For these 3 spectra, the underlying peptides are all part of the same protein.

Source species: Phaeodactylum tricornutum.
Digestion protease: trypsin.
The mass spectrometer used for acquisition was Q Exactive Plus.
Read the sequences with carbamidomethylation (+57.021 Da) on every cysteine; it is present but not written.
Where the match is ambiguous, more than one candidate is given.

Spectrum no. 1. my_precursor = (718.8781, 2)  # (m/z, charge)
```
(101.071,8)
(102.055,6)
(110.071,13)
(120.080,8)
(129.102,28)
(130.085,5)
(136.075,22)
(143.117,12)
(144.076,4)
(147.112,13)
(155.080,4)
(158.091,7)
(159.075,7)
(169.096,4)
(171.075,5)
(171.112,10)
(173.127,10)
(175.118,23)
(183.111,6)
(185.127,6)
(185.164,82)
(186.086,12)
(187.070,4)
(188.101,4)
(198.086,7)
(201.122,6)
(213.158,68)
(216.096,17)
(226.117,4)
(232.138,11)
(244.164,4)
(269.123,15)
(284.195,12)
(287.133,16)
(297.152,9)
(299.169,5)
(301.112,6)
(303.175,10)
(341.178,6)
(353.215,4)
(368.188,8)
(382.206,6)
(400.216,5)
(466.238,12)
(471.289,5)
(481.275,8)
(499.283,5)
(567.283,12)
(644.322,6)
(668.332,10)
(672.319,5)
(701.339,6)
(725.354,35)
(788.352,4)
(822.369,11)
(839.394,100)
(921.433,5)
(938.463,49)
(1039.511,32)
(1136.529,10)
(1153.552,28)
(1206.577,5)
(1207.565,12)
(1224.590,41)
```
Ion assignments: 175.12 (y1 +R), 232.14 (y2 +G), 303.18 (y3 +A), 466.24 (y4 +Y), 567.28 (y5 +T), 668.33 (y6 +T), 725.35 (y7 +G), 839.39 (y8 +N), 938.46 (y9 +V), 1039.51 (y10 +T), 1153.55 (y11 +N), 1224.59 (y12 +A), 213.16 (b2 +VL), 284.20 (b3 +A), 499.28 (b5 +NT), 158.09 (y1-NH3), 822.37 (y8-NH3), 921.43 (y9-NH3), 1136.53 (y11-NH3), 1206.58 (y12-H2O), 1207.57 (y12-NH3), 481.28 (b5-H2O), 185.16 (a2), 471.29 (a5), 159.08 (internal GT), 173.13 (internal TV-CO), 183.11 (internal TV-H2O), 185.13 (internal LA), 186.09 (internal AN), 188.10 (internal NT-CO), 198.09 (internal NT-H2O), 201.12 (internal TV), 216.10 (internal NT), 269.12 (internal ANT-H2O), 287.13 (internal ANT), 299.17 (internal LAN), 400.22 (internal LANT), 136.08 (imm(Y))
ID: VLANTVNGTTYAGR (99%)

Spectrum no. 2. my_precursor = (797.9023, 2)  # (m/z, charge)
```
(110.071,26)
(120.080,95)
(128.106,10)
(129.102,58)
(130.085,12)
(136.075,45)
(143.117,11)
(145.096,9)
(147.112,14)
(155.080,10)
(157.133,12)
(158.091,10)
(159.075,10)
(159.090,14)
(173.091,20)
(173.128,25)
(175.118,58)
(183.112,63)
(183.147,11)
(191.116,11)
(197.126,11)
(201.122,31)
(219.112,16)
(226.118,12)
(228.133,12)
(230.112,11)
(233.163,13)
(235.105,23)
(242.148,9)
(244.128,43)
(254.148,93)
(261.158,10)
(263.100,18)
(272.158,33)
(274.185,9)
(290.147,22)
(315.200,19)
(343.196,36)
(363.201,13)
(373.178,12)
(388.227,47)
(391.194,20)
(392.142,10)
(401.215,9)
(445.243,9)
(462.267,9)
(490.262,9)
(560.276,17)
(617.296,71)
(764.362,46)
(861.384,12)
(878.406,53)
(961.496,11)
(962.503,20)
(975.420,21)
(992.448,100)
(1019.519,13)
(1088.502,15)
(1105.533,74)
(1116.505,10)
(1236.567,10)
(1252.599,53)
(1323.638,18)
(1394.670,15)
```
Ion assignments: 175.12 (y1 +R), 274.19 (y2 +V), 388.23 (y3 +N), 560.28 (y5 +GD), 617.30 (y6 +G), 764.36 (y7 +F), 878.41 (y8 +N), 992.45 (y9 +N), 1105.53 (y10 +L), 1252.60 (y11 +F), 1323.64 (y12 +A), 1394.67 (y13 +A), 201.12 (b2 +VT), 272.16 (b3 +A), 343.20 (b4 +A), 490.26 (b5 +F), 158.09 (y1-NH3), 861.38 (y8-NH3), 975.42 (y9-NH3), 1088.50 (y10-NH3), 183.11 (b2-H2O), 254.15 (b3-H2O), 173.13 (a2), 315.20 (a4), 462.27 (a5), 145.10 (internal TA-CO), 155.08 (internal TA-H2O), 173.09 (internal TA), 191.12 (internal AF-CO), 219.11 (internal AF), 226.12 (internal TAA-H2O), 228.13 (internal LN), 233.16 (internal FL-CO), 244.13 (internal TAA), 261.16 (internal FL), 290.15 (internal AAF), 391.19 (internal TAAF), 120.08 (imm(F))
ID: VTAAFLNNFGGDNVR (99%)

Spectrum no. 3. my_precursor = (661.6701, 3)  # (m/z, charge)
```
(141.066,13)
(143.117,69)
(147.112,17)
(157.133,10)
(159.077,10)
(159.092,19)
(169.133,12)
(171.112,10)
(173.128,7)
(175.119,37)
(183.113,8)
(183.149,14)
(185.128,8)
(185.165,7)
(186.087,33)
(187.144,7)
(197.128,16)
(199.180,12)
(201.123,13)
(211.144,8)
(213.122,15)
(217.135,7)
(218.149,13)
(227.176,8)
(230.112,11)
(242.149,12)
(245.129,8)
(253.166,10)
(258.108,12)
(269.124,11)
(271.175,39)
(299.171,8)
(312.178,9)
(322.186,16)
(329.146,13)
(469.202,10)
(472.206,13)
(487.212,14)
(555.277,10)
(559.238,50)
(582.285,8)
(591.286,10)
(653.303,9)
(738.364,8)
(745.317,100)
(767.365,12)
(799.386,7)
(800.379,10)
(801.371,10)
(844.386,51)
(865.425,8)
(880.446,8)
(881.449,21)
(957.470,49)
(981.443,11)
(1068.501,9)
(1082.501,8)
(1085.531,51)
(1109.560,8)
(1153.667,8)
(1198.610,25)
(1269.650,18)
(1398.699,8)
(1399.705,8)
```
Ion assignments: 175.12 (y1 +R), 312.18 (y2 +H), 472.21 (y3 +C), 559.24 (y4 +S), 745.32 (y5 +W), 844.39 (y6 +V), 957.47 (y7 +L), 1085.53 (y8 +Q), 1198.61 (y9 +I), 1269.65 (y10 +A), 1398.70 (y11 +E), 186.09 (b3 +GAG), 299.17 (b4 +I), 1068.50 (y8-NH3), 767.37 (b9-H2O), 880.45 (b10-H2O), 271.18 (a4), 141.07 (internal GT-H2O), 143.12 (internal GI-CO), 157.13 (internal AI-CO), 159.08 (internal GT), 171.11 (internal GI), 185.13 (internal AI), 230.11 (internal TQ), 242.15 (internal IQ), 258.11 (internal QE), 329.15 (internal QEA), 159.09 (imm(W)), 1399.71 (y11 M+1)
ID: GAGIGTQEAIQLVWSCHR (99%)

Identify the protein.
Aldehyde dehydrogenase (PHATRDRAFT_31906, B7FPN7).

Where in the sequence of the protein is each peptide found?
VTAAFLNNFGGDNVR (156-170), VLANTVNGTTYAGR (482-495), GAGIGTQEAIQLVWSCHR (516-533).

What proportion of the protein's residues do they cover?
47 of its 551 residues (9%).